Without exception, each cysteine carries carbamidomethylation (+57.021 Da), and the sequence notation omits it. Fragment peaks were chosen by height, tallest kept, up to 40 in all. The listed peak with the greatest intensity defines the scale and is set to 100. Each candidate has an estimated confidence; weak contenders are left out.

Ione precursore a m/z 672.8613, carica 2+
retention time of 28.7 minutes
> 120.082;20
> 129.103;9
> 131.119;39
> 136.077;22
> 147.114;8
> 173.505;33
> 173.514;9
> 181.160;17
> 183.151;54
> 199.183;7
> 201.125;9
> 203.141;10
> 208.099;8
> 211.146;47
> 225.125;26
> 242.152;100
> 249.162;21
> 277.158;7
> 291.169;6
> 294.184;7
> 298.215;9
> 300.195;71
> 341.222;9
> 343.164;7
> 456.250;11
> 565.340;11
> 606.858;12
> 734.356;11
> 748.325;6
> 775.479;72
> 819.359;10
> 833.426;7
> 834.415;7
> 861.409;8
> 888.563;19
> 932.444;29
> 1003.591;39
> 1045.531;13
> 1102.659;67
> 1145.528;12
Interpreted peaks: y2 +IA at 203.141; y3 +P at 300.195; b3 +IAL at 298.215; b8 at 932.444; b9 +I at 1045.531; F immonium at 120.082
Peptide matches: {"IALFQDDEIPIA": "80%", "another sequence or form": "20%"}

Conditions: The sample was obtained from Saccharomyces cerevisiae. The protease used was trypsin. Fragmentation was carried out by HCD.